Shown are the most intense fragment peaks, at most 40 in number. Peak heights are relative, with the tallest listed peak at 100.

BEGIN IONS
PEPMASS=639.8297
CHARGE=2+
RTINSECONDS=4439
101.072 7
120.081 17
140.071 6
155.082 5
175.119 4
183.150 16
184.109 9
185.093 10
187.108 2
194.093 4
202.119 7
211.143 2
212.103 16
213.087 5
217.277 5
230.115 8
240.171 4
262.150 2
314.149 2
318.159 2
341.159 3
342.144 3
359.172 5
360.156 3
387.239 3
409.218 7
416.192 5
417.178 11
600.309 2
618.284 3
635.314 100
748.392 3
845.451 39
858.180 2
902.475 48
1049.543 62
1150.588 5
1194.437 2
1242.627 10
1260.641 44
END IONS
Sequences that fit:
1. QTFGPIPEFSR [99%]
Elemental formula: C59H87N15O17
Monoisotopic mass: 1277.6404 Da
Bond coverage: 9 of 10
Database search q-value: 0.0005
Protein match: Lambda-crystallin homolog (CRYL1, Q9Y2S2)
Residues: 264-274
Peak annotations: 175.119 -> y1; 262.150 -> y2; 409.218 -> y3; 635.314 -> y5; 318.159 -> y5 2+; 748.392 -> y6; 845.451 -> y7; 902.475 -> y8; 1049.543 -> y9; 1150.588 -> y10; 230.115 -> b2; 618.284 -> y5-NH3; 212.103 -> b2-H2O; 213.087 -> b2-NH3; 359.172 -> b3-H2O; 360.156 -> b3-NH3; 416.192 -> b4-H2O; 417.178 -> b4-NH3; 101.072 -> a1; 202.119 -> a2; 155.082 -> int GP; 183.150 -> int PI-CO; 211.143 -> int PI; 120.081 -> imm F

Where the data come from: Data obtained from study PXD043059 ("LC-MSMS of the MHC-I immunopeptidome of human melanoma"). Source species: Homo sapiens. Conditions of this sample: extract: MHC class I immunoprecipitated peptides. No protease was added before measurement. Instrument for these spectra: orbitrap.